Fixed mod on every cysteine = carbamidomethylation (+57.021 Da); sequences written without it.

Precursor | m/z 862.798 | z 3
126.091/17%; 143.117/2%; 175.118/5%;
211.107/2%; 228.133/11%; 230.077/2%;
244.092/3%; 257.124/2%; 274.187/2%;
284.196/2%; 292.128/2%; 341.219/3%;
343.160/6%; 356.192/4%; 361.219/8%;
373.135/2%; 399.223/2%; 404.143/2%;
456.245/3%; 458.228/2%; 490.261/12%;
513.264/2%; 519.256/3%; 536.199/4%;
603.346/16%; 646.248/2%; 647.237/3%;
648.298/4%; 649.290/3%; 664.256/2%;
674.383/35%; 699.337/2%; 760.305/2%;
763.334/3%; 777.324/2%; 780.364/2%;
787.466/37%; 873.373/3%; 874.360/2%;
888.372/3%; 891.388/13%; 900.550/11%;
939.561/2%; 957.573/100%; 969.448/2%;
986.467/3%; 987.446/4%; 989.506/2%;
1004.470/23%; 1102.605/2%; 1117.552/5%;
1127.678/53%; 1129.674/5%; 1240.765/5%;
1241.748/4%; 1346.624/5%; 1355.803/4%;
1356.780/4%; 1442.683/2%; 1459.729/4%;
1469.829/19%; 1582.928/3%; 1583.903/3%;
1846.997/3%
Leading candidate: VQQYEDQIINDLK[+42.0106]GLLAIESVR (probable)
Bonds covered: 18 of 21; Taxon: Staphylococcus aureus; Neutral mass: 2585.372 Da; Residues the ladder does not order: V1-Q2, D6-Q7, N10-D11
Assignments: 175.118 y1 +R | 274.187 y2 +V | 361.219 y3 +S | 490.261 y4 +E | 603.346 y5 +I | 674.383 y6 +A | 787.466 y7 +L | 900.550 y8 +L | 957.573 y9 +G | 1127.678 y10 +K[+42.0106] | 1240.765 y11 +L | 1469.829 y13 +ND | 1582.928 y14 +I | 228.133 b2 +VQ | 356.192 b3 +Q | 519.256 b4 +Y | 648.298 b5 +E | 891.388 b7 +DQ | 1004.470 b8 +I | 1117.552 b9 +I | 1346.624 b11 +ND | 939.561 y9-H2O | 211.107 b2-NH3 | 873.373 b7-H2O | 874.360 b7-NH3 | 987.446 b8-NH3 | 1442.683 b12-NH3 | 230.077 int(ND) | 244.092 int(DQ) | 257.124 int(QQ) | 284.196 int(LK[+42.0106]) | 292.128 int(QY) | 341.219 int(IIN) | 343.160 int(IND) | 373.135 int(EDQ) | 399.223 int(DLK[+42.0106]) | 456.245 int(IIND) | 513.264 int(NDLK[+42.0106]) | 536.199 int(QYED) | 126.091 immonium K(ac)-NH3 | 143.117 immonium K(ac)

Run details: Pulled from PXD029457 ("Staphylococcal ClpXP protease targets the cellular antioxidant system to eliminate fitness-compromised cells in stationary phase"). Sample from Staphylococcus aureus. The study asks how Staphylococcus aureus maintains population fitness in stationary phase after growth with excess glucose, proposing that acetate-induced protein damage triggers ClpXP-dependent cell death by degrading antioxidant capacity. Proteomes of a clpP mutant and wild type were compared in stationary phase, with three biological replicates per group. Digestion was done with trypsin. Run on Orbitrap Fusion Lumos.